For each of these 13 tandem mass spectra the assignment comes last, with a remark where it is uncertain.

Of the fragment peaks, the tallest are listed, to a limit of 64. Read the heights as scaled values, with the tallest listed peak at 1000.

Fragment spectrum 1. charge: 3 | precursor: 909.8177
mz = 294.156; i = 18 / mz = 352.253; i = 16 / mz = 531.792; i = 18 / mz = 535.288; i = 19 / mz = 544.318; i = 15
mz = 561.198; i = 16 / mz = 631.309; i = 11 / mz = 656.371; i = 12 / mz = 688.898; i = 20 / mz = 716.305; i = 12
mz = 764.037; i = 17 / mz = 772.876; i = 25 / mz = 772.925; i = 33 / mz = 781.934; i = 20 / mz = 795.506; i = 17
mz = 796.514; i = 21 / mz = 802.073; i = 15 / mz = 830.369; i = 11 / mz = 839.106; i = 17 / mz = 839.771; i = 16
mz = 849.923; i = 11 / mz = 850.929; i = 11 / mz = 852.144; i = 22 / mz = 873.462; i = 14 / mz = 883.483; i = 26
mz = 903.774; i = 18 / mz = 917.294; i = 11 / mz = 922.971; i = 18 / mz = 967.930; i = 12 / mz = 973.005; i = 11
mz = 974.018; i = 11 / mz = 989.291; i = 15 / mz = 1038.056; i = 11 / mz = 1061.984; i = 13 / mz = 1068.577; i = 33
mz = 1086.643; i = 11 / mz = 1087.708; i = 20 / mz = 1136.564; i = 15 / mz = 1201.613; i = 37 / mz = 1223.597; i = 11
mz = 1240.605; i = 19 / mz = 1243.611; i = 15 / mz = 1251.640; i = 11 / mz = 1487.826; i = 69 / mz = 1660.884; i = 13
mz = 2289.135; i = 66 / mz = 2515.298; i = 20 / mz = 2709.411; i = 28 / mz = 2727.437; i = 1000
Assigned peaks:
y7	883.483
y9	1068.577
y11	1240.605
y16(2+)	849.923
y21	2289.135
y22(2+)	1201.613
y23	2515.298
y23(3+)	839.106
b7	795.506
b10	1086.643
b14	1487.826
b15(2+)	772.925
b18(2+)	922.971
y11-NH3	1223.597
y21-NH3(2+)	1136.564
parent	2727.437
internal HGV	294.156
Hits: {"LVLLAERPHGVSSQGN[Deamidated]GQVEVMLHR": "85%", "something unlisted": "15%"}
Modified residues: deamidation on N16
Calculated monoisotopic mass: 2726.4286 Da
Protein match: Epididymis-specific alpha-mannosidase (Man2b2, O54782)

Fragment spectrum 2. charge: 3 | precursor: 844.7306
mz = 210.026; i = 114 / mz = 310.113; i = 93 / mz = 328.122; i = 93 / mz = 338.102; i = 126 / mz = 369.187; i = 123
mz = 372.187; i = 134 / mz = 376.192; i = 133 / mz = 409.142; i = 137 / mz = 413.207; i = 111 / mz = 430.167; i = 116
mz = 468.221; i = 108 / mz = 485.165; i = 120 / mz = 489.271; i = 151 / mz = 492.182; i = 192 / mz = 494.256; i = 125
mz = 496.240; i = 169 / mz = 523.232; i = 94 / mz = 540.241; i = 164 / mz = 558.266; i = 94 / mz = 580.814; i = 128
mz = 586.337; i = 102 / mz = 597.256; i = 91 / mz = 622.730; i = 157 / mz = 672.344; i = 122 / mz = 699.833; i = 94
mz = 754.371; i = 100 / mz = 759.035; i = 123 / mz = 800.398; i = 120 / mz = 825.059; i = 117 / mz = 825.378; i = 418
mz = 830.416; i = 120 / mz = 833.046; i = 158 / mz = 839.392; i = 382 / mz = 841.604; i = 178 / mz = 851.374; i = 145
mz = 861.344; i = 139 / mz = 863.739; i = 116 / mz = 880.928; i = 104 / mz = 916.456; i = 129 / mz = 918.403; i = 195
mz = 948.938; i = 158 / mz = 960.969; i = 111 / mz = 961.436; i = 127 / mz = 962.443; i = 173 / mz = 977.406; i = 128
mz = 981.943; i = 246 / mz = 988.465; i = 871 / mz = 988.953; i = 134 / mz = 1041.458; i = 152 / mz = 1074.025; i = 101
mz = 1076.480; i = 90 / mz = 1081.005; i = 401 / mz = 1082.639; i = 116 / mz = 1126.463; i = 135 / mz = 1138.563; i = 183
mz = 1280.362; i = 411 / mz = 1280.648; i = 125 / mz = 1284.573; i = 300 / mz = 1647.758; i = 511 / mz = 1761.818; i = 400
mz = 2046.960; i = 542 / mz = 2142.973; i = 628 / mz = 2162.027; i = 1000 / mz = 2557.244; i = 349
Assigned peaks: nothing assigned
Hits: no confident match

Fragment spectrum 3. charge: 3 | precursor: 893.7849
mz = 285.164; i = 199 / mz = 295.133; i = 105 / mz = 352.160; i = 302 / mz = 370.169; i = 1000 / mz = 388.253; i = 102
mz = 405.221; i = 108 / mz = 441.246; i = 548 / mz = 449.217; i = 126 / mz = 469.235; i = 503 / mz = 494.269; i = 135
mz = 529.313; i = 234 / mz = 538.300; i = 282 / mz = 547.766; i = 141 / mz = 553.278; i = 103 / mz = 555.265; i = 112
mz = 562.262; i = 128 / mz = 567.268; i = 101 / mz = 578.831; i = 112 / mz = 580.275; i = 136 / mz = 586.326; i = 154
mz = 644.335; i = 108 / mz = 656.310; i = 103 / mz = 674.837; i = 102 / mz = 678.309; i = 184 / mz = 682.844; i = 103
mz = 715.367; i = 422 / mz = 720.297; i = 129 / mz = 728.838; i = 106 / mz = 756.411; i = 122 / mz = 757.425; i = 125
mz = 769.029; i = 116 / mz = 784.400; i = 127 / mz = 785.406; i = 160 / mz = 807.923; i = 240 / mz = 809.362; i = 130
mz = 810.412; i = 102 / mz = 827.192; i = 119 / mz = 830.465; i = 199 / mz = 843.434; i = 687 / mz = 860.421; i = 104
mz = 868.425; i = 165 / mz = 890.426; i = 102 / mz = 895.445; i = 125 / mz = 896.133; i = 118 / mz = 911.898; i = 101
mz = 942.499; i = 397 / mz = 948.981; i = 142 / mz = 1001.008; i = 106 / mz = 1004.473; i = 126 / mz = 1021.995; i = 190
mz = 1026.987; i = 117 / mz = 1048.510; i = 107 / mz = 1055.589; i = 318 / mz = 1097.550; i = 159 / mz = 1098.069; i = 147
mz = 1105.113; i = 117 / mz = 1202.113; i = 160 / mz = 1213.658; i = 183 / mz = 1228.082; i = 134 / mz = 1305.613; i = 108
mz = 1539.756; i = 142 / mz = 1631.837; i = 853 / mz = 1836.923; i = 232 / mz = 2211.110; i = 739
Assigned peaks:
y5	529.313
y6	586.326
y7	715.367
y8	843.434
y9	942.499
y10	1055.589
y11(2+)	578.831
y12	1213.658
y16	1631.837
y19(2+)	1021.995
y21	2211.110
b5	370.169
b6	469.235
b9	784.400
b11	1048.510
b19	1836.923
y16-NH3(2+)	807.923
y21-NH3(2+)	1097.550
b5-H2O	352.160
a6	441.246
internal PAFYT	580.275
Hits: {"[Delta:H(2)C(2)]-AGGTGVPAFYTPTGYGTLVQEGGSPIR": "90%"}
Modified residues: an acetaldehyde adduct on the N-terminus
Calculated monoisotopic mass: 2678.3340 Da
Protein match: Succinyl-CoA:3-ketoacid coenzyme A transferase 2A, mitochondrial (Oxct2a, Q9JJN4)

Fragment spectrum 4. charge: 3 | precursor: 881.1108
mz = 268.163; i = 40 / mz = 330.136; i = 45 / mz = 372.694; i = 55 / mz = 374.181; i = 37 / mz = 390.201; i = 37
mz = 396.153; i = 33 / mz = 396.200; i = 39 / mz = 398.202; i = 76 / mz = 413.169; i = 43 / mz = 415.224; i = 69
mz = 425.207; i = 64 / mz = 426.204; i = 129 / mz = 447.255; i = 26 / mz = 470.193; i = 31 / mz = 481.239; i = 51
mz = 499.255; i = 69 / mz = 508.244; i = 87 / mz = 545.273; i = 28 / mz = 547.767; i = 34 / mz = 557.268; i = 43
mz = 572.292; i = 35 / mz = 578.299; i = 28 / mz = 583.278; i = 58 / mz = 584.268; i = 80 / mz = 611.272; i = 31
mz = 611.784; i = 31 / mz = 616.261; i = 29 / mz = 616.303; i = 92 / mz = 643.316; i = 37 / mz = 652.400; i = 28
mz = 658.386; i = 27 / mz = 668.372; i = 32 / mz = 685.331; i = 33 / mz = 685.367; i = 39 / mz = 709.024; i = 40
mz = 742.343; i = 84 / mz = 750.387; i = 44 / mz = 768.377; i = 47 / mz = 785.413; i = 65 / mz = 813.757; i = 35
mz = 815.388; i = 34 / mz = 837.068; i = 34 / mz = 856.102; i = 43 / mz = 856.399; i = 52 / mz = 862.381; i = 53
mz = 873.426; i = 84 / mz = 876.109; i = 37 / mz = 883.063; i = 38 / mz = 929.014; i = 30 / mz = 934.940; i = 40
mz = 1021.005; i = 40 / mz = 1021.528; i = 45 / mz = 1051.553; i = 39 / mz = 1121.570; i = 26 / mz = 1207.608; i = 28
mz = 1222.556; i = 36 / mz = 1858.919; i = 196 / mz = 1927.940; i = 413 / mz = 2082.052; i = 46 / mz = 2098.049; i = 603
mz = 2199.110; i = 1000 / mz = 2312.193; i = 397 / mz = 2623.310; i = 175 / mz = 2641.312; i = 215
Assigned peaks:
y4	390.201
y6	616.303
y7(2+)	372.694
y11	1222.556
y11(2+)	611.784
y12(2+)	685.331
y14(2+)	815.388
y17	1927.940
y18(2+)	1021.005
y19	2098.049
y20	2199.110
y21	2312.193
b4	330.136
b9	785.413
y9-NH3(2+)	481.239
b5-H2O	425.207
b5-NH3	426.204
b7-H2O	583.278
b7-NH3	584.268
b9-NH3	768.377
parent	2641.312
Hits: {"GGNTLTGLALNFIFEN[Deamidated]SFKPEAGSR": "40%", "something unlisted": "60%"}

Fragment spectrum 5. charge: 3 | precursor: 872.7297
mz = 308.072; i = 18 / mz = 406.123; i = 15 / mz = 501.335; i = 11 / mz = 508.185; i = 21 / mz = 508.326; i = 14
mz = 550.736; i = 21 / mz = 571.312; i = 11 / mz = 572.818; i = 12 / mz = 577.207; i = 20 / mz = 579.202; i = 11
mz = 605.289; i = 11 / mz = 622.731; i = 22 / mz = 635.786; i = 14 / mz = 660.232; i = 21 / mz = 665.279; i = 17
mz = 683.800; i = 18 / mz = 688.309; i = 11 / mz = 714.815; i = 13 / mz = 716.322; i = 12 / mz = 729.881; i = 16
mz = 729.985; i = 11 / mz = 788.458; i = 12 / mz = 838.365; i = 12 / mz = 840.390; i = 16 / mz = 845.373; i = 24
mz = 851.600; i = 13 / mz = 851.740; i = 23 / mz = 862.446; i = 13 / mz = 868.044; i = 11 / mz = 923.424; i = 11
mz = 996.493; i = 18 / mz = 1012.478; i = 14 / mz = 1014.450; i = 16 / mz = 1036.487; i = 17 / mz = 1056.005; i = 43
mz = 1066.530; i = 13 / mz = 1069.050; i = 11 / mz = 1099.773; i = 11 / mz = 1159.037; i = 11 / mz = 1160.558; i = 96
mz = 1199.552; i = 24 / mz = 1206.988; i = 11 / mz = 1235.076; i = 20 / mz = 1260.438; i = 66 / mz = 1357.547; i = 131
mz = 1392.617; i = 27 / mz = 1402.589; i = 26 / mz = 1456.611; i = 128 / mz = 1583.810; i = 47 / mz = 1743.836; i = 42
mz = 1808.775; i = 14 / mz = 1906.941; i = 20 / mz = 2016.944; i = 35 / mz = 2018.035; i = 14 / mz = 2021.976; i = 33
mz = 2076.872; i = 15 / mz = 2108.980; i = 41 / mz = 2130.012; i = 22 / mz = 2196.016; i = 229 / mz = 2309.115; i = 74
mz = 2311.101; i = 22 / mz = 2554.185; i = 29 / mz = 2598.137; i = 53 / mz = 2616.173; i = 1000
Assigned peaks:
y4	501.335
y7	788.458
y10	1160.558
y14	1583.810
y17	1906.941
y18	2021.976
y19	2108.980
y20	2196.016
y21	2309.115
y22(2+)	1235.076
b2	308.072
b4	508.185
b11(2+)	622.731
b12	1357.547
b13	1456.611
b5-H2O	577.207
b13-CH4SO	1392.617
parent	2616.173
Hits: {"M[Oxidation]C[Carbamidomethyl]LSSN[Deamidated]GEHPNLVPC[Carbamidomethyl]DATDLLQK": "95%"}
Modified residues: oxidation on M1, carbamidomethylation on C2, deamidation on N6 and carbamidomethylation on C15
Calculated monoisotopic mass: 2615.1666 Da
Protein match: Polypeptide N-acetylgalactosaminyltransferase 3 (Galnt3, P70419)

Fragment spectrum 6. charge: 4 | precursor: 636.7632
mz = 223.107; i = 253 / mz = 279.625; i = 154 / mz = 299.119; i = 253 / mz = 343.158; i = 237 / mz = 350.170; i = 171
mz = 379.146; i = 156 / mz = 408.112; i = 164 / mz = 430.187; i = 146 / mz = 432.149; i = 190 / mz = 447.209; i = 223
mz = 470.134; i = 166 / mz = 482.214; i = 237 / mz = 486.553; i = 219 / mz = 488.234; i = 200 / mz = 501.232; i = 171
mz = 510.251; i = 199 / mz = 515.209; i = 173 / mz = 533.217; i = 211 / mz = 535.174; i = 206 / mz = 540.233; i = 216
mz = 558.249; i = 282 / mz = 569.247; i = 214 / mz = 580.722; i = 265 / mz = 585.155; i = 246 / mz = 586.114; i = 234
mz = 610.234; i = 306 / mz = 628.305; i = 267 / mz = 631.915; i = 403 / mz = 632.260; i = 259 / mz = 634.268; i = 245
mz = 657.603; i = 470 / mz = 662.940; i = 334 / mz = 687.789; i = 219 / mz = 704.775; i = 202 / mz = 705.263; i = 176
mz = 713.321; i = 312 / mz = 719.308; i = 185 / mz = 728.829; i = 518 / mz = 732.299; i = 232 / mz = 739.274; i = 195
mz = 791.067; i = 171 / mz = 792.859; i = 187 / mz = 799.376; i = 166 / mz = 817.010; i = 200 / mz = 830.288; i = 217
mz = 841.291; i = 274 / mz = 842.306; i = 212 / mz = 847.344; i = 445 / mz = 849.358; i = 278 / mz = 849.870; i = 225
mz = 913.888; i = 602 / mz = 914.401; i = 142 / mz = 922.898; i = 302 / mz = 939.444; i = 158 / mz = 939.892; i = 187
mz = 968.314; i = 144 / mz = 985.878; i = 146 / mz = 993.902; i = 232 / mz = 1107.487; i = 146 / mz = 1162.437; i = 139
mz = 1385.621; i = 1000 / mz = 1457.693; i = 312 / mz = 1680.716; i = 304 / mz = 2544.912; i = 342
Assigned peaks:
y12	1385.621
y13(2+)	728.829
y16(2+)	849.358
y17(2+)	913.888
y18(2+)	993.902
y18(3+)	662.940
b4	343.158
b5	430.187
b6	558.249
y9-NH3	1107.487
y16-NH3	1680.716
b6-H2O	540.233
b8-NH3	830.288
parent-H2O(4+)	632.260
Hits: {"PSGTSQC[Carbamidomethyl]EDGS[Dehydrated]AGGFQHLDMHSEK": "20%", "PSGTSQC[Carbamidomethyl]ED[Dehydrated]GSAGGFQHLDMHSEK": "15%", "something unlisted": "65%"}

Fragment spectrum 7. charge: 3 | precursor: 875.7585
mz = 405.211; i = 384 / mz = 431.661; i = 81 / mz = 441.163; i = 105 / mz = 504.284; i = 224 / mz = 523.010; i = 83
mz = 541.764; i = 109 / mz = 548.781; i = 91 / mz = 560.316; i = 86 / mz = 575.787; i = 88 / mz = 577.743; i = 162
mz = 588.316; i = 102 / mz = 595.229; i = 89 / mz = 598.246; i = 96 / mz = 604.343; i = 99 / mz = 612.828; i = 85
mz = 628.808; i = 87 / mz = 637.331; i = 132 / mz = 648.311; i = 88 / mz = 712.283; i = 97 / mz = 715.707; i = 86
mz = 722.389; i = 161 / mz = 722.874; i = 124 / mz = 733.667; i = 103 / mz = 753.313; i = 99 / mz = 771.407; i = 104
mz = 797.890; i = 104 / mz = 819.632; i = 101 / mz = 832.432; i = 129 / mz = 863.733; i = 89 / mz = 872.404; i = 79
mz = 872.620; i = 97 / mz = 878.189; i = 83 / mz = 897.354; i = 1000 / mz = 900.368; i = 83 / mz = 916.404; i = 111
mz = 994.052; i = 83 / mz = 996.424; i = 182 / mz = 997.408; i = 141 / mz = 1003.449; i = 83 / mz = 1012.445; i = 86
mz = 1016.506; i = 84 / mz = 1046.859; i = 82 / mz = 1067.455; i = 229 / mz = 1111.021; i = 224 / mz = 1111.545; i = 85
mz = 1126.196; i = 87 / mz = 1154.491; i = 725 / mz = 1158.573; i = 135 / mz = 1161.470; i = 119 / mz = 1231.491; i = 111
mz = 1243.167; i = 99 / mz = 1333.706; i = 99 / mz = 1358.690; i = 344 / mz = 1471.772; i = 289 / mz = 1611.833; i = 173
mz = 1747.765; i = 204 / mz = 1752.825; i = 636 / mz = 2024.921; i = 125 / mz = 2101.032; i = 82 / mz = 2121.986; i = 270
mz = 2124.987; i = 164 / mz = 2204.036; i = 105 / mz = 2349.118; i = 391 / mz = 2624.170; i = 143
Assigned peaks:
y7	897.354
y8	996.424
y9	1067.455
y10	1154.491
y10(2+)	577.743
y18	2121.986
y19(2+)	1111.021
y20	2349.118
b3	405.211
b4	504.284
b11	1358.690
b12	1471.772
y17-NH3(2+)	1003.449
y19-NH3	2204.036
b14-H2O	1611.833
Hits: {"YIQVVYLHNNNISAVGQN[Deamidated]DFC[Carbamidomethyl]R": "85%", "something unlisted": "15%"}
Modified residues: deamidation on N18 and carbamidomethylation on C21
Calculated monoisotopic mass: 2624.2442 Da
Protein match: Decorin (Dcn, P28654)

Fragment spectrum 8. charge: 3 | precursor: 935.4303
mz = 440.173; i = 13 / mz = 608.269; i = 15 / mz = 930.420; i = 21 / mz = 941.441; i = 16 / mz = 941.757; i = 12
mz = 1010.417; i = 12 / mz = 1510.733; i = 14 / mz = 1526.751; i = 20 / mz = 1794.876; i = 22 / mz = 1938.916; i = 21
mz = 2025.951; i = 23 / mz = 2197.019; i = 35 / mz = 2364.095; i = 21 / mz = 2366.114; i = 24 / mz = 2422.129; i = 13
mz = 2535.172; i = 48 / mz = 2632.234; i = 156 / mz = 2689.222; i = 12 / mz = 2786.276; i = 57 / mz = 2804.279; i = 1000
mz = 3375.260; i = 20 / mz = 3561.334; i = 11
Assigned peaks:
y16	1510.733
y19	1794.876
y20(2+)	941.441
y21	1938.916
y22	2025.951
y24	2197.019
y27	2422.129
y28	2535.172
y29	2632.234
y30	2689.222
b5	440.173
b7	608.269
b12	1010.417
parent	2804.279
Hits: {"DGPP[Oxidation]GPAGNSGSP[Oxidation]GNP[Oxidation]GIAGPKGDAGQP[Oxidation]GEK": "30%", "something unlisted": "70%"}

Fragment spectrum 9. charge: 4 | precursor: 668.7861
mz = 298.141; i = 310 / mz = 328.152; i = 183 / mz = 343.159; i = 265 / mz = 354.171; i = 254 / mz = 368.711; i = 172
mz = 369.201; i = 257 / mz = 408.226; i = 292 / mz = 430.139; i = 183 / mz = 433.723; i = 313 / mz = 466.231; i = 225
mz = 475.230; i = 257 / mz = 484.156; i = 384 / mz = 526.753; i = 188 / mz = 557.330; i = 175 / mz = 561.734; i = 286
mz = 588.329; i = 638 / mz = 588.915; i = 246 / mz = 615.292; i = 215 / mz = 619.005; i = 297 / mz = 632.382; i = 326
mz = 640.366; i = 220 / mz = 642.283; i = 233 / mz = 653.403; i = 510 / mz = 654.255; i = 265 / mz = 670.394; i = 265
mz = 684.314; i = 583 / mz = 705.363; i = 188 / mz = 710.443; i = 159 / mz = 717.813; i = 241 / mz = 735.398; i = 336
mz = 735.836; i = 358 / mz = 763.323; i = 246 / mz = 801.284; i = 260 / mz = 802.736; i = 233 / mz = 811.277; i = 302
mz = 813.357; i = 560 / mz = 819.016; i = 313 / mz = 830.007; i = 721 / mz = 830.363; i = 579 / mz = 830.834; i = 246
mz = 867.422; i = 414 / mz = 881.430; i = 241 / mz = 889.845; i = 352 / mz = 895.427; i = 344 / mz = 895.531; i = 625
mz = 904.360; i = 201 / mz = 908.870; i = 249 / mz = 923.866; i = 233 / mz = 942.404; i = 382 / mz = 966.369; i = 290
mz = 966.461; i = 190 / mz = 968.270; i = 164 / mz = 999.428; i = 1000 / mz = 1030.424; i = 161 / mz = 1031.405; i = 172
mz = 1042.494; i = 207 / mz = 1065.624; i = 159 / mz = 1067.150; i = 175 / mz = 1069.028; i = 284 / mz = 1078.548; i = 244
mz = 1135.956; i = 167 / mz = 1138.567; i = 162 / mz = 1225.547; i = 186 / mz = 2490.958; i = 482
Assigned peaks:
y5	588.329
y6	735.398
y7(2+)	433.723
y9(2+)	526.753
y22(3+)	830.007
y20-NH3(2+)	1135.956
Hits: {"ALAEEVEVQDGPNDDGEMFMRPGK plus a calcium ion in place of two protons (+37.947 Da), site not determined": "40%", "something unlisted": "60%"}

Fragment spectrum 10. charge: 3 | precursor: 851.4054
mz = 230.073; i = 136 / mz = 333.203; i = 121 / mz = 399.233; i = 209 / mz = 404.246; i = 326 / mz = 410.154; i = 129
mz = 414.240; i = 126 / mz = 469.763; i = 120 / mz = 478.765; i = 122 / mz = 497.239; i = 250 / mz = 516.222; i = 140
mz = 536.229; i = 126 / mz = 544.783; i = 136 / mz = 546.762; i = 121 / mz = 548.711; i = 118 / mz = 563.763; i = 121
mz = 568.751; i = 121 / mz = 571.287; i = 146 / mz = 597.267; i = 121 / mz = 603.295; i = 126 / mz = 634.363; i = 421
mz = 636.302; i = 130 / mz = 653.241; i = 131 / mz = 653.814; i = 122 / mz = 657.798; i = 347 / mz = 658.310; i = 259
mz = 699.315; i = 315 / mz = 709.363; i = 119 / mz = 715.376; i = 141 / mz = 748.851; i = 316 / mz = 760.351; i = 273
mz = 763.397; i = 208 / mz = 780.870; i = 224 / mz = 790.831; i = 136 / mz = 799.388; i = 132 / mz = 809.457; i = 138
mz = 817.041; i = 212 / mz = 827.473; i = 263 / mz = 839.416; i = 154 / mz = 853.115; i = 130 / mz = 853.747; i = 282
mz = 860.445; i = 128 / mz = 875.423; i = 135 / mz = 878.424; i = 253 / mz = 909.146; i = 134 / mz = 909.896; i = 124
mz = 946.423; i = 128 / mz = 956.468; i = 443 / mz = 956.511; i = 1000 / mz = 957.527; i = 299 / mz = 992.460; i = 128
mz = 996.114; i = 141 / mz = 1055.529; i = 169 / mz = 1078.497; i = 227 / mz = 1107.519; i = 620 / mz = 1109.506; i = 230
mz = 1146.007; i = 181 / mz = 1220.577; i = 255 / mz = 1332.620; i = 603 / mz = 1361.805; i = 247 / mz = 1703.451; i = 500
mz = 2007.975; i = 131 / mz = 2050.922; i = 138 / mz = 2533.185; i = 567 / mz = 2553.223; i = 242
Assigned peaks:
y4	404.246
y6	634.363
y7	763.397
y8	878.424
y9	992.460
y11	1220.577
b3	399.233
b7	827.473
b7(2+)	414.240
b8	956.511
b8(2+)	478.765
b11	1332.620
b13(2+)	780.870
b7-H2O	809.457
b8-H2O(2+)	469.763
b11-H2O(2+)	657.798
Hits: {"EIRPLAFEC[Carbamidomethyl]DTLDNN[Deamidated]EMVASVK": "85%", "something unlisted": "15%"}
Modified residues: carbamidomethylation on C9 and deamidation on N15
Calculated monoisotopic mass: 2551.1934 Da
Protein match: Sperm acrosome membrane-associated protein 1 (Spaca1, Q9DA48)

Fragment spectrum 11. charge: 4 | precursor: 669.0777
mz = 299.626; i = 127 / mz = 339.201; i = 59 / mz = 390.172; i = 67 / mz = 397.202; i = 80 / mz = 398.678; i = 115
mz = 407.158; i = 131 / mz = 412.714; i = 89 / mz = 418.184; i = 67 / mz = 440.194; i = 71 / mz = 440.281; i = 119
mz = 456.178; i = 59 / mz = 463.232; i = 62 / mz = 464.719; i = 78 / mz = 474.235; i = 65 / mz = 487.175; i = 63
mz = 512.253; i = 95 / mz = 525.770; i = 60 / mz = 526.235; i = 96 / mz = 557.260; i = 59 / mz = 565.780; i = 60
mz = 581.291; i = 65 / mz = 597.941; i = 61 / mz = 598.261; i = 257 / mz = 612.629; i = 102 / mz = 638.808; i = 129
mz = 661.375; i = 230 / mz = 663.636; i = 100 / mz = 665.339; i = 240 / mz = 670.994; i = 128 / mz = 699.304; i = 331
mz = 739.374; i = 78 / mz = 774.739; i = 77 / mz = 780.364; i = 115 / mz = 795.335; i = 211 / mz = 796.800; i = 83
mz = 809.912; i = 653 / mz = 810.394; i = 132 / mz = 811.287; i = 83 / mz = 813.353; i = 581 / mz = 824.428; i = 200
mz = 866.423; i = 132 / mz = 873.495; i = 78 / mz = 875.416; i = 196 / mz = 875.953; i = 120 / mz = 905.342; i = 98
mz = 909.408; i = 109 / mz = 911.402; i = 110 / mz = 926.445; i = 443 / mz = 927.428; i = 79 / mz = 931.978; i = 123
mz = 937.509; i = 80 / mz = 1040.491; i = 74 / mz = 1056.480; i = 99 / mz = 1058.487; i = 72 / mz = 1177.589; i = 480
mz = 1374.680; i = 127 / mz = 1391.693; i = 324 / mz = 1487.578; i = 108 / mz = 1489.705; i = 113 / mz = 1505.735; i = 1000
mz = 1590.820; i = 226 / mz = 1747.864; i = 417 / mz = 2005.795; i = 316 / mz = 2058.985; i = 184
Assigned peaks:
y4	598.261
y5	699.304
y6	813.353
y7	926.445
b6	665.339
b7	780.364
b11	1177.589
b13	1391.693
b14	1505.735
b15(2+)	809.912
b16	1747.864
y6-H2O	795.335
y7-NH3	909.408
b13-NH3	1374.680
b19-NH3	2058.985
Hits: {"GNVEHKN[Deamidated]GQLVVDNLEINTYQC[Carbamidomethyl]K": "75%", "GN[Deamidated]VEHKNGQLVVDNLEINTYQC[Carbamidomethyl]K": "10%", "something unlisted": "15%"}
Protein match: Glyceraldehyde-3-phosphate dehydrogenase, testis-specific (Gapdhs, Q64467)

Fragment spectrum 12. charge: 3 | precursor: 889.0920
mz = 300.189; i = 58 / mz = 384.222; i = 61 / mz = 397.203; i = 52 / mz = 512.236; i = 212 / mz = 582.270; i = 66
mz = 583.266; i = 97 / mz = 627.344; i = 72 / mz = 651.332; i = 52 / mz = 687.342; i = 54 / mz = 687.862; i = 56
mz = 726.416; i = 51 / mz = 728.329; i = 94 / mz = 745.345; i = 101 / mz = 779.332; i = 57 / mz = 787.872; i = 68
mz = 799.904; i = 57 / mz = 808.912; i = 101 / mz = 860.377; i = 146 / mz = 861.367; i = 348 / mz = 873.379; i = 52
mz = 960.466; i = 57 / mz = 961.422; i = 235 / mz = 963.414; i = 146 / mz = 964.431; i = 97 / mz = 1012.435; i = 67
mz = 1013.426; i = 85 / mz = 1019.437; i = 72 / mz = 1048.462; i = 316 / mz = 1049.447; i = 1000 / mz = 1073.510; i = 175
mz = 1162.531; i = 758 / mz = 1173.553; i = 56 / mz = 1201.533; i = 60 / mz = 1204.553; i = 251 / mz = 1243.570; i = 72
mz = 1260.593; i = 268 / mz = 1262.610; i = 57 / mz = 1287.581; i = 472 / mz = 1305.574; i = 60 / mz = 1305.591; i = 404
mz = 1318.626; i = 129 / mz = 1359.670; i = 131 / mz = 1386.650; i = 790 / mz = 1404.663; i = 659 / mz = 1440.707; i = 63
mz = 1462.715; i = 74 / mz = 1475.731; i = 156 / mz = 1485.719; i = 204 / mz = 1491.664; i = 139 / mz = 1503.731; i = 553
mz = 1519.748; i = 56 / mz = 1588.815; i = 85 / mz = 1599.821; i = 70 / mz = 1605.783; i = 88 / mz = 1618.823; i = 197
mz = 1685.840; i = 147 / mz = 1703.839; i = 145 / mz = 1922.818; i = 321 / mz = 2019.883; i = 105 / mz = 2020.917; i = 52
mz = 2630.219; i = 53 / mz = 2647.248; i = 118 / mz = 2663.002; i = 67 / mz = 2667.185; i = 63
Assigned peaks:
y3	397.203
y6	745.345
y7	860.377
y8	961.422
y9	1048.462
y11	1260.593
y12	1359.670
b4	384.222
b11	1073.510
b12	1204.553
b13	1305.591
b14	1404.663
b15	1503.731
b16(2+)	808.912
b17	1703.839
b19(2+)	960.466
y6-NH3	728.329
y11-NH3	1243.570
y14-NH3(2+)	787.872
y19-H2O	2020.917
b13-H2O	1287.581
b14-H2O	1386.650
b15-H2O	1485.719
b16-H2O(2+)	799.904
b17-H2O	1685.840
a15	1475.731
internal TVV	300.189
Hits: {"GKPTLESSSDAMTVVLSTDYANSYK picked at isotope +1": "75%", "GKPTLESSSDAMTVVLSTDYAN[Deamidated]SYK": "15%"}
Protein match: CUB and zona pellucida-like domain-containing protein 1 (Cuzd1, P70412)

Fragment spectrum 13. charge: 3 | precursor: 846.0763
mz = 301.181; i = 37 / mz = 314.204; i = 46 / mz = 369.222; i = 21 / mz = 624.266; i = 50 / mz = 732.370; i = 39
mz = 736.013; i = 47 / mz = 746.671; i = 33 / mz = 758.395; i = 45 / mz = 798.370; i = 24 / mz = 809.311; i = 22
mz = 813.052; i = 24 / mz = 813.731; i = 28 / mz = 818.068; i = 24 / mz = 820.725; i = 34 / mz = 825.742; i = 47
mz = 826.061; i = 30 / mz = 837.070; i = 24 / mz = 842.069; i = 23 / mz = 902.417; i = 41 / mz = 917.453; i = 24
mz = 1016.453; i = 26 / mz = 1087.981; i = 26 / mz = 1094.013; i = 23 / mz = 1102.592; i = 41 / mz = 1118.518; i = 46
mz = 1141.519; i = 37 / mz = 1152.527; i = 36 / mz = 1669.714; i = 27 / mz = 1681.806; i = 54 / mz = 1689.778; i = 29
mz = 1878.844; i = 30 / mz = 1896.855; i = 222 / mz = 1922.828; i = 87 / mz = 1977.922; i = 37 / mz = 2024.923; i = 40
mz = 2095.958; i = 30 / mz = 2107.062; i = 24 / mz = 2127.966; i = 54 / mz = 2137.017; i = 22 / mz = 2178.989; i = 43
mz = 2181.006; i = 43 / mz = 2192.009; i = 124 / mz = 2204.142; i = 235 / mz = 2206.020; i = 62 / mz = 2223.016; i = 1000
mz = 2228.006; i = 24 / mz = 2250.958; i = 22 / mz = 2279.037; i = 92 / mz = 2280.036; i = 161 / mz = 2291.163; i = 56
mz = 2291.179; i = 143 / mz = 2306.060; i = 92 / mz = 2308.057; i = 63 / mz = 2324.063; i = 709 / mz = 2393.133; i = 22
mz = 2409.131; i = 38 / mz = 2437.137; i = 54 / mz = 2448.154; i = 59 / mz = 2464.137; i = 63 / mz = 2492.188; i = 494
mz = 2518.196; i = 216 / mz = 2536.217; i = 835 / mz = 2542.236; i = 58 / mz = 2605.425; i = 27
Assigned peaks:
y6	624.266
y17	1896.855
y18	2024.923
y20	2223.016
y21	2324.063
y22	2437.137
y22(3+)	813.052
b3	314.204
b20(2+)	1118.518
y17-H2O	1878.844
y21-H2O	2306.060
parent	2536.217
Hits: {"VLTPTQVMNRPSSISWDGLDPGK, carrying a calcium ion in place of two protons (+37.947 Da) at an undetermined site": "35%", "something unlisted": "65%"}

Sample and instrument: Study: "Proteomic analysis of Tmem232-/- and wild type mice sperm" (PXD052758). Material from Mus musculus was analysed. Protease for the digest: trypsin. Instrument for these spectra: timsTOF Pro. The software merged each recognised isotope cluster into one peak at charge 1.